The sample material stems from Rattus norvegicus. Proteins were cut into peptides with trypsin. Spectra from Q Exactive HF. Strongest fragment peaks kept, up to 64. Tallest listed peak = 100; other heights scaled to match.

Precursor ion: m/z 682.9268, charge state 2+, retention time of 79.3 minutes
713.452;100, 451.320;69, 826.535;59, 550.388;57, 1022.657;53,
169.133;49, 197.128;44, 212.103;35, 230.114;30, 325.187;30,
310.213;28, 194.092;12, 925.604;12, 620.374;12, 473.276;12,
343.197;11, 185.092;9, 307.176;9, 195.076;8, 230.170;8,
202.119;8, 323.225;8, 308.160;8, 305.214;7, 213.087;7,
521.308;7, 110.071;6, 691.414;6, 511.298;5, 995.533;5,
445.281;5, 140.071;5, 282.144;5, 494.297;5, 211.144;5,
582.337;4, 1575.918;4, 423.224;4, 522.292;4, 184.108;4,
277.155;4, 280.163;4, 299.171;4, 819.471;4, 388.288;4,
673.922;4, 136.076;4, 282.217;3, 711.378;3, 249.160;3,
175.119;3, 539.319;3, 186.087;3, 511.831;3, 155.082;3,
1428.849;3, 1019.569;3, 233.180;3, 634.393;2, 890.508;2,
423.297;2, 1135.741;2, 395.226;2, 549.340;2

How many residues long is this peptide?
A total of 9 residues.

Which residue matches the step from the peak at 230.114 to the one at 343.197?
Observed difference: 113.083. Matching residue: leucine or isoleucine (L/I). Residue mass: 113.084.

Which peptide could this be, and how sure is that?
{"QTLPVIYVK(tmtpro)": "confident, 99%"}

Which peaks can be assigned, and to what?
* 451.320 = y1+
* 550.388 = y2+
* 713.452 = y3+
* 826.535 = y4+
* 925.604 = y5+
* 1022.657 = y6+
* 511.831 = y6++
* 1135.741 = y7+
* 230.114 = b2+
* 343.197 = b3+
* 539.319 = b5+
* 212.103 = b2-H2O+
* 213.087 = b2-NH3+
* 325.187 = b3-H2O+
* 423.224 = b4-NH3+
* 521.308 = b5-H2O+
* 522.292 = b5-NH3+
* 634.393 = b6-H2O+
* 202.119 = a2+
* 673.922 = parent-H2O++
* 169.133 = int(PV-CO)
* 197.128 = int(PV)
* 211.144 = int(LP)
* 249.160 = int(IY-CO)
* 277.155 = int(IY)
* 310.213 = int(LPV)
* 423.297 = int(LPVI)
* 473.276 = int(PVIY)
* 136.076 = imm(Y)
* 305.214 = whole tag